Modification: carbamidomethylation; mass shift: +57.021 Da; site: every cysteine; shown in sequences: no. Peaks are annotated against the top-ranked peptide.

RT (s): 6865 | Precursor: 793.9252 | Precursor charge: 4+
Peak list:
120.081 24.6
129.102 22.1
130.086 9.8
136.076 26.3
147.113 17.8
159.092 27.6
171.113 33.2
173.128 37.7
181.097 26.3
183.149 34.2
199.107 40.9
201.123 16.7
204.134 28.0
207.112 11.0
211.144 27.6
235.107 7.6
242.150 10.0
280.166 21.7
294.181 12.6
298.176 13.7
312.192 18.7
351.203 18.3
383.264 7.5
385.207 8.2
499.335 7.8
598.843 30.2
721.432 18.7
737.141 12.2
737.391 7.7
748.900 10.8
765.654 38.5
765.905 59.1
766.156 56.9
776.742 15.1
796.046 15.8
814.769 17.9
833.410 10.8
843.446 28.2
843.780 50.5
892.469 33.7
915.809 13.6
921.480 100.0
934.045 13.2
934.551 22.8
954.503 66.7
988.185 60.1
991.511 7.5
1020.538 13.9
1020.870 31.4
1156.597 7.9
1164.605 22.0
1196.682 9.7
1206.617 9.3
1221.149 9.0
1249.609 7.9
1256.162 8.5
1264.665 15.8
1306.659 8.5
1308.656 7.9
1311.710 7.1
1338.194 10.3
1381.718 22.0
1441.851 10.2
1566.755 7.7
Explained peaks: 147.113 [y1], 204.134 [y2], 351.203 [y3], 934.551 [y8], 1196.682 [y10], 598.843 [y10++], 1311.710 [y11], 748.900 [y13++], 1164.605 [y21++], 776.742 [y21+++], 1221.149 [y22++], 1264.665 [y23++], 843.446 [y23+++], 1338.194 [y24++], 892.469 [y24+++], 1381.718 [y25++], 921.480 [y25+++], 954.503 [y26+++], 988.185 [y27+++], 1020.538 [y28+++], 765.654 [y28++++], 211.144 [b2], 312.192 [b3], 129.102 [y1-H2O], 130.086 [y1-NH3], 1256.162 [y23-NH3++], 294.181 [b3-H2O], 183.149 [a2], 171.113 [int(LG)], 173.128 [int(TV-CO)], 181.097 [int(PT-H2O)], 199.107 [int(PT)], 201.123 [int(TV)], 207.112 [int(SF-CO)], 235.107 [int(SF)], 280.166 [int(PTV-H2O)], 298.176 [int(PTV)], 385.207 [int(PTVS)], 120.081 [Imm-F], 136.076 [Imm-Y], 765.905 [y28++++ iso1], 766.156 [y28++++ iso2], 843.780 [y23+++ iso1], 1020.870 [y28+++ iso1]
Call: LPTVSFSLGGARFTLEGQDYVLRVSQFGK
Confidence: secure
PTMs: none
Chemical formula: C145H226N38O42
Calculated mass: 3171.6717 Da
Precursor mass error: +0.0 ppm
From protein: Lysosomal aspartic protease (LOC113500335, A0A7E5W890)
Protein's organism: Trichoplusia ni
Neutral mass: 3171.672 Da

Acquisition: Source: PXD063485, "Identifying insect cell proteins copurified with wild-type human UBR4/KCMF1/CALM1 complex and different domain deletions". Source organism: Trichoplusia ni. Sample conditions: strain: High Five cells; material: purified recombinant human UBR4/KCMF1/CALM1 complex with copurified insect proteins; extract: HisTrap affinity and size-exclusion purification. Digestion protease: trypsin. Acquisition details: instrument Orbitrap Exploris 480, fragmentation HCD.